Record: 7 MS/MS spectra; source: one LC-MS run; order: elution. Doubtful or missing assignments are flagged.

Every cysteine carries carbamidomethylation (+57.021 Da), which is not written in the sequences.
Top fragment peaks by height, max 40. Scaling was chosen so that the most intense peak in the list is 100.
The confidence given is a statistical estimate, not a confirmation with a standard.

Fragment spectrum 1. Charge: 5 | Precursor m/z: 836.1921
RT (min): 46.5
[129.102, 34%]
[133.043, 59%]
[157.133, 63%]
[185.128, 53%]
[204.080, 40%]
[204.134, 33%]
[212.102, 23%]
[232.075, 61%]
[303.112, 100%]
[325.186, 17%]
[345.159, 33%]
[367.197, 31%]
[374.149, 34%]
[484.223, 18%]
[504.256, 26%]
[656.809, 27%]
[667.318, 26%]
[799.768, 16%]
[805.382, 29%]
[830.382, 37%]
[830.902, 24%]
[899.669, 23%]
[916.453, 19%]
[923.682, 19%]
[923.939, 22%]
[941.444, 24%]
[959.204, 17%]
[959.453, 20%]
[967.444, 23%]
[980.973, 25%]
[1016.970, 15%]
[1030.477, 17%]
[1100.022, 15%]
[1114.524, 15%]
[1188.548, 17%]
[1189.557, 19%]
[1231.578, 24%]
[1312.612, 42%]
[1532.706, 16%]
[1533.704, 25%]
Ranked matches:
  IACAAVDCVKDKNQDLCQQEAVKGYPTFHYYHYGK, 90%
Mods: only the fixed ones
Calculated mass: 4175.9292 Da
Order not fixed by the main ion series: I1-A2, A4-K10, D11-L16, C17-V22, G24-Y25, P26-F28, G34-K35
Identified fragments: 204.134 [y2], 367.197 [y3], 504.256 [y4], 667.318 [y5], 830.382 [y6], 967.444 [y7], 484.223 [y7++], 1312.612 [y10], 656.809 [y10++], 1532.706 [y12], 830.902 [y13++], 1188.548 [y19++], 1030.477 [y25+++], 185.128 [b2], 345.159 [b3], 129.102 [y1-H2O], 1100.022 [y18-NH3++], 157.133 [a2], 204.080 [int AC-CO], 232.075 [int AC], 303.112 [int ACA], 374.149 [int ACAA], 133.043 [Imm-C(cam)], 1533.704 [y12 iso1]

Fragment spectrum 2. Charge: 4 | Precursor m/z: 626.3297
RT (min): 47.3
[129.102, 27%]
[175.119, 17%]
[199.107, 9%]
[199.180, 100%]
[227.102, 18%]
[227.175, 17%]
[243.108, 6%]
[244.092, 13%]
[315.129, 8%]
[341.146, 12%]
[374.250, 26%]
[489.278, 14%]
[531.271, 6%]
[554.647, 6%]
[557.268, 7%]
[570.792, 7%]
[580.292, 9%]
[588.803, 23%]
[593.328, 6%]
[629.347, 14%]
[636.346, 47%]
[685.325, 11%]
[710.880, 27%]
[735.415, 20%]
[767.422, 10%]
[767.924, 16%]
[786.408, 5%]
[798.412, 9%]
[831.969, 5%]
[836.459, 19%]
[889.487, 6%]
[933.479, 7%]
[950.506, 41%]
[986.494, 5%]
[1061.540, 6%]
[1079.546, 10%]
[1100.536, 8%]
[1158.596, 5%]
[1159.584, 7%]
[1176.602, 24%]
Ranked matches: no confident match

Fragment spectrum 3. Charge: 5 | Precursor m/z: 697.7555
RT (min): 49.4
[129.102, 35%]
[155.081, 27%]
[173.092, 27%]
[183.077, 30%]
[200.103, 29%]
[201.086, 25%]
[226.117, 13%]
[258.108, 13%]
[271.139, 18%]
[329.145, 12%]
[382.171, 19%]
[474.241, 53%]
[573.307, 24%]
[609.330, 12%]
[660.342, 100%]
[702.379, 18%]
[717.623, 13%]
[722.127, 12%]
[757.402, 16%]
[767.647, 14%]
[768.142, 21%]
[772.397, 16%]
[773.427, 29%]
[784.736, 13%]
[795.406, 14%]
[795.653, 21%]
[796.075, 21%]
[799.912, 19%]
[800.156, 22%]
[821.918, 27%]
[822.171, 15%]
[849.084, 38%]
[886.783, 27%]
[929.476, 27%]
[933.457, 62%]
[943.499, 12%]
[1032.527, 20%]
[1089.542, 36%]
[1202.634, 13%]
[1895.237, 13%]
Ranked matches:
  EAAQEAVKLCDSYEIRPGKHLGVCISVANNR, 90%
Mods: only the fixed ones
Calculated mass: 3483.7351 Da
Order not fixed by the main ion series: E1-A2, A3-V7, C10-D11, S12-H20, A28-R31
Identified fragments: 474.241 [y4], 573.307 [y5], 660.342 [y6], 773.427 [y7], 933.457 [y8], 1032.527 [y9], 1089.542 [y10], 1202.634 [y11], 757.402 [y20+++], 849.084 [y22+++], 886.783 [y23+++], 929.476 [y24+++], 201.086 [b2], 183.077 [b2-H2O], 382.171 [b4-H2O], 173.092 [a2], 155.081 [int PG], 200.103 [int AQ], 258.108 [int QE], 271.139 [int AAQ], 329.145 [int AQE]

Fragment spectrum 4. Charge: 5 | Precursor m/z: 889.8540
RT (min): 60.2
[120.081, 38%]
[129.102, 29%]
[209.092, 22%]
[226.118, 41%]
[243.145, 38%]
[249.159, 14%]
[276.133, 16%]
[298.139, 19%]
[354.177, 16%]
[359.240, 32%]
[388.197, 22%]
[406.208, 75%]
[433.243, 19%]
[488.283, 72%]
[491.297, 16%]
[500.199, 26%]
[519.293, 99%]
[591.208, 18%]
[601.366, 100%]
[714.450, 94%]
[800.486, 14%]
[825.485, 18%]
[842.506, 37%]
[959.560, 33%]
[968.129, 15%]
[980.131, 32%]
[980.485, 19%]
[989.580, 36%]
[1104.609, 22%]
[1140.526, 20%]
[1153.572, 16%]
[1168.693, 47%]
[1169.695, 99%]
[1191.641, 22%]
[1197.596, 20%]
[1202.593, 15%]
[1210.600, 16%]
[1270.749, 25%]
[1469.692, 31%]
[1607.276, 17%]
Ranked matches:
  NKYIPQQDALEDKIVEFHHNHIGQTPAESDFQLLEIAR as its M+1 isotope, 90%
Mods: none
Calculated mass: 4443.2248 Da
Order not fixed by the main ion series: N1-K2, P5-H19, H21-E28, I36-R38
Identified fragments: 359.240 [y3], 488.283 [y4], 601.366 [y5], 714.450 [y6], 842.506 [y7], 989.580 [y8], 1104.609 [y9], 1191.641 [y10], 243.145 [b2], 406.208 [b3], 519.293 [b4], 1153.572 [b19++], 1210.600 [b20++], 825.485 [y7-NH3], 226.118 [b2-NH3], 388.197 [b3-H2O], 491.297 [a4], 276.133 [int FQ], 298.139 [int PAE], 354.177 [int PQQ], 500.199 [int PAESD], 120.081 [Imm-F]

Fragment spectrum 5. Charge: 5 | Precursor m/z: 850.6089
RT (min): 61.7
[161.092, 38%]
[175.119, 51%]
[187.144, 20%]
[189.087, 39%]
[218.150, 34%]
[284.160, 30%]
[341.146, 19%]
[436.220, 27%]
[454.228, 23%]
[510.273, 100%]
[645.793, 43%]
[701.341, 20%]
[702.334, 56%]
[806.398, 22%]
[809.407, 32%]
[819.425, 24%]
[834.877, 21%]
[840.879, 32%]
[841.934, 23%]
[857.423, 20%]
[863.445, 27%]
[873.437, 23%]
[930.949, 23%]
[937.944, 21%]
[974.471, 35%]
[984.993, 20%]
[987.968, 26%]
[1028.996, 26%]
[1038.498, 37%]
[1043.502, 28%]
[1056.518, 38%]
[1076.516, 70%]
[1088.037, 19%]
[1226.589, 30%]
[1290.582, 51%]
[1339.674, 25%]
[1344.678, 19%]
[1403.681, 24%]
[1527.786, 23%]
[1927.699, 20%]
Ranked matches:
  TSLGPNGLDKMMVDKDGDVTVTNDGATILSM[Oxidation]MDVDHQIAK, 70%
  TSLGPNGLDKMMVDKDGDVTVTNDGATILSMM[Oxidation]DVDHQIAK, 20%
Identified fragments for the leading candidate: 218.150 [y2], 1056.518 [y9], 1290.582 [y11], 645.793 [y11++], 1403.681 [y12], 702.334 [y12++], 809.407 [y14++], 873.437 [y16++], 930.949 [y17++], 987.968 [y18++], 1038.498 [y19++], 1088.037 [y20++], 189.087 [b2], 1344.678 [b13], 937.944 [b18++], 454.228 [y8-H2O++], 1226.589 [y11-CH4SO], 1339.674 [y12-CH4SO], 284.160 [b3-H2O], 1028.996 [b20-H2O++], 161.092 [a2]

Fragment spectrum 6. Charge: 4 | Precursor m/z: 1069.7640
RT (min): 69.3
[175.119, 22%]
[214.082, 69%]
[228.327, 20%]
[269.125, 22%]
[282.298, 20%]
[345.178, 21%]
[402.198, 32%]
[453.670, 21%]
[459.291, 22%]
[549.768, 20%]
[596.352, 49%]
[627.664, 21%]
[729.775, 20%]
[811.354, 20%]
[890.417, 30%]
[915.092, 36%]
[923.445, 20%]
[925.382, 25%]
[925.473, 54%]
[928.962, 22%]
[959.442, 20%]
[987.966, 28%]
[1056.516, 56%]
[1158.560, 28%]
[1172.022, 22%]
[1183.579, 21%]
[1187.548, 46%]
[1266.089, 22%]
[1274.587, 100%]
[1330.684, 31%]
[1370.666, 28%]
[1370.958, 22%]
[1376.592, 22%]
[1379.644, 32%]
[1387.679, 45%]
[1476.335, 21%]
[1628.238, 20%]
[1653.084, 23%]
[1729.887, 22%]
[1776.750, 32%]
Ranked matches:
  [Carbamyl]-TSLGPNGLDKMMVDKDGDVTVTNDGATILSMMDVDHQIAK, 90%
Mods: carbamylation on the N-terminus
Calculated mass: 4275.0167 Da
Order not fixed by the main ion series: T1-L3, P5-V13, D14-D16, G17-D18, V19-D24, G25-L29, D33-D35, Q37-K40
Identified fragments: 459.291 [y4], 596.352 [y5], 925.473 [y8], 1056.516 [y9], 1187.548 [y10], 1274.587 [y11], 1729.887 [y16], 1266.089 [y24++], 345.178 [b3], 402.198 [b4], 1387.679 [b13], 959.442 [b18++], 214.082 [b2-H2O], 1370.666 [b13-NH3], 1379.644 [b27-H2O++], 269.125 [int GPN]

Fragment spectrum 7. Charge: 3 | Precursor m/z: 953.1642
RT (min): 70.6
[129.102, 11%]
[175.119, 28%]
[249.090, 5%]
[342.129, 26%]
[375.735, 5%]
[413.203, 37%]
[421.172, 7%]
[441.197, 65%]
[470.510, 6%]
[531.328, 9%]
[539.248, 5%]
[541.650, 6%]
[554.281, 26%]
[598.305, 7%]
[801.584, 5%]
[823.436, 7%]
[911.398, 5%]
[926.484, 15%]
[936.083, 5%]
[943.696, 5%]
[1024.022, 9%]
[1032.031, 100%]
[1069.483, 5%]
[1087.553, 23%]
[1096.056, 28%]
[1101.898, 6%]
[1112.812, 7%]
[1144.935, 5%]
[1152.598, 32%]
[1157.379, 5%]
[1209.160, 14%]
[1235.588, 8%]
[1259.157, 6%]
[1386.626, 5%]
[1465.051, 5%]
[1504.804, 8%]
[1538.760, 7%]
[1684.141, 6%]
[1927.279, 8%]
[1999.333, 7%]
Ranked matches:
  [Gln->pyro-Glu]-QTEVLLQPNPSARVEEFLYEKLDR, 90%
Mods: cyclisation to pyroglutamate on the N-terminus
Calculated mass: 2856.4658 Da
Order not fixed by the main ion series: Q1-E3, P8-N9, P10-L18, Y19-E20, K21-D23
Identified fragments: 175.119 [y1], 531.328 [y4], 823.436 [y6], 926.484 [y15++], 1032.031 [y17++], 1096.056 [y18++], 1152.598 [y19++], 342.129 [b3], 441.197 [b4], 554.281 [b5], 598.305 [y9-NH3++], 1087.553 [y18-NH3++], 413.203 [a4]

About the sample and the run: Organism: Homo sapiens. Sample details: clinical group: histologically normal; time: fetal; material: ovary; extract: basic reversed-phase peptide fractionation; method: basic reversed-phase fractionation, LTQ Orbitrap Elite; fraction: 20. Proteolytic enzyme: trypsin. The experiment used HCD for fragmentation.